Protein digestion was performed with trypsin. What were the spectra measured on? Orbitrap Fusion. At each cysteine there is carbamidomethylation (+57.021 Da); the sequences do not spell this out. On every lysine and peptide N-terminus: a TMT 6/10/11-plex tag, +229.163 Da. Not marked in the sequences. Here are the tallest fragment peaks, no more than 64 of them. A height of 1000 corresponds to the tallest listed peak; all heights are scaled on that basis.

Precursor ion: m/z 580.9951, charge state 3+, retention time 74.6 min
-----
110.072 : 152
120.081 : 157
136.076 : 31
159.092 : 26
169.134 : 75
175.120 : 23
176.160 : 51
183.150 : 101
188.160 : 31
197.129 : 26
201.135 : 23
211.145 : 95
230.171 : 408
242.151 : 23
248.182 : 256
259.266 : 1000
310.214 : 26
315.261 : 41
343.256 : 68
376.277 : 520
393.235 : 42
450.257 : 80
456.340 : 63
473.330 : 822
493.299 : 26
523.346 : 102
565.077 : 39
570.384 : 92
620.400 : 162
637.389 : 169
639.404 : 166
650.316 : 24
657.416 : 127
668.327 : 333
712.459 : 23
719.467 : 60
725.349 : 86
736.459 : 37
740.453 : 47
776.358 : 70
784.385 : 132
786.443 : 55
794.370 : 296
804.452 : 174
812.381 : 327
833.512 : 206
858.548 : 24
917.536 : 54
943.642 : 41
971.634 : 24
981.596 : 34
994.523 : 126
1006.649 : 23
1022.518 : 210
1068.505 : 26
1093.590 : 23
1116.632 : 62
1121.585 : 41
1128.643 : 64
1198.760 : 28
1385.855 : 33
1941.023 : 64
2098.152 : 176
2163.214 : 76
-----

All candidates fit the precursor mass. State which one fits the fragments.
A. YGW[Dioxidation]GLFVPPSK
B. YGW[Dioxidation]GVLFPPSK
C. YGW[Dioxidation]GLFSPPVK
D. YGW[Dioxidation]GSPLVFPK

Result: D, YGW[Dioxidation]GSPLVFPK. b and y ions that find a matching peak: 6 for A, 6 for B, 5 for C and 11 for D.

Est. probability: 90%
Fragment ions: y1 376.28, y2 473.33, y3 620.40, y4 719.47, b1 393.24, b2 450.26, b3 668.33, b4 725.35, b5 812.38, b7 1022.52, b8 1121.59, b3-H2O 650.32, b5-H2O 794.37, a5 784.39, a7 994.52, a8 1093.59, PL-CO internal 183.15, PL internal 211.15, PLV internal 310.21, imm(F) 120.08, imm(Y) 136.08, imm(W) 159.09, whole tag 230.17